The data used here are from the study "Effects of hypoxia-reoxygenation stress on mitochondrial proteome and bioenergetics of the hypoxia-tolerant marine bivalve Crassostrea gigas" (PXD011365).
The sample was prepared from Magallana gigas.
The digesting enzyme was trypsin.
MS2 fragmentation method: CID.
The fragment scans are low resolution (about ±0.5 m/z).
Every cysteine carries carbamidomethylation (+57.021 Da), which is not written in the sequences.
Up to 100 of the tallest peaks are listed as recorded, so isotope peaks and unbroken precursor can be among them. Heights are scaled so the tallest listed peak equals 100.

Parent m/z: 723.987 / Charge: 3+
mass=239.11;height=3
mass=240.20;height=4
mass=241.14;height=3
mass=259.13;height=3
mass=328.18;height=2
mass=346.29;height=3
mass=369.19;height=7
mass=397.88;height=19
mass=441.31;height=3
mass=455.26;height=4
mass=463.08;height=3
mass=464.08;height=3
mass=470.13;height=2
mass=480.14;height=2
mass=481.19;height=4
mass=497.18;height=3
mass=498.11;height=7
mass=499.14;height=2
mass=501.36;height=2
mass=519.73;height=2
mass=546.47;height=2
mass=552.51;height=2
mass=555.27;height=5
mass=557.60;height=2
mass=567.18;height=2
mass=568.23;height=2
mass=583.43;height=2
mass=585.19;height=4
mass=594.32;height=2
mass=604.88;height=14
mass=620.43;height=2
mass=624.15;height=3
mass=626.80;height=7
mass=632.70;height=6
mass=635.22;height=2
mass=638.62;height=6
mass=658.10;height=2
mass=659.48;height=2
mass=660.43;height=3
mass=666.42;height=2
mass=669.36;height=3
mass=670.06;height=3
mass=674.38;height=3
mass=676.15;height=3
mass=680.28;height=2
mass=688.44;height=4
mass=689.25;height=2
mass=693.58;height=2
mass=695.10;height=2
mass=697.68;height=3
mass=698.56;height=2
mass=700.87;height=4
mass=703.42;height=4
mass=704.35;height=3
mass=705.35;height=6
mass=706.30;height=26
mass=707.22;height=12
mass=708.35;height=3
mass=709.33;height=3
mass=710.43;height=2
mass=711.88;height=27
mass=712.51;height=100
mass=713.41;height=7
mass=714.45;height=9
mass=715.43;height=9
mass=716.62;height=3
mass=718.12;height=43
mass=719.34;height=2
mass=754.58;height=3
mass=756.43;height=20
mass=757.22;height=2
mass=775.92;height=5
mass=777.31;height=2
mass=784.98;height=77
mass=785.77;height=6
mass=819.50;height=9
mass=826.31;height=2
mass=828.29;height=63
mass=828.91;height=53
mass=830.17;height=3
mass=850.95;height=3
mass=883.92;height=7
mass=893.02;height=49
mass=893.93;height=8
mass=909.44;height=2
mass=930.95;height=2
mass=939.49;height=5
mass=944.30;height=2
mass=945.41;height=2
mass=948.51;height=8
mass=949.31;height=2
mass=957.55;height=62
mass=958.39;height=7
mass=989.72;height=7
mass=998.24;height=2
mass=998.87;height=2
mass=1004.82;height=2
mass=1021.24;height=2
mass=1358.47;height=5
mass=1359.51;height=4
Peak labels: 712.51 [y(13)++], 784.98 [y(15)++], 828.29 [y(16)++], 957.55 [y(18)++], 893.02 [y(17)++], 718.12 [prec-H2O+++], 756.43 [y(14)++], 397.88 [y(7)++ or y(11)-H2O+++], 604.88 [y(11)++], 819.50 [y(16)-H2O++], 948.51 [y(18)-H2O++], 369.19 [b(3)-NH3], 555.27 [y(10)++], 669.36 [y(12)++], 497.18 [b(4)-H2O], 239.11 [b(2)-H2O], 909.44 [y(8)]
Top candidate: QQEESGSSEVAEDTSTSSRR
P(correct): 99%
Other contenders: none in contention
Modified residues: none
Residues the ladder does not order: A11-E12, D13-R20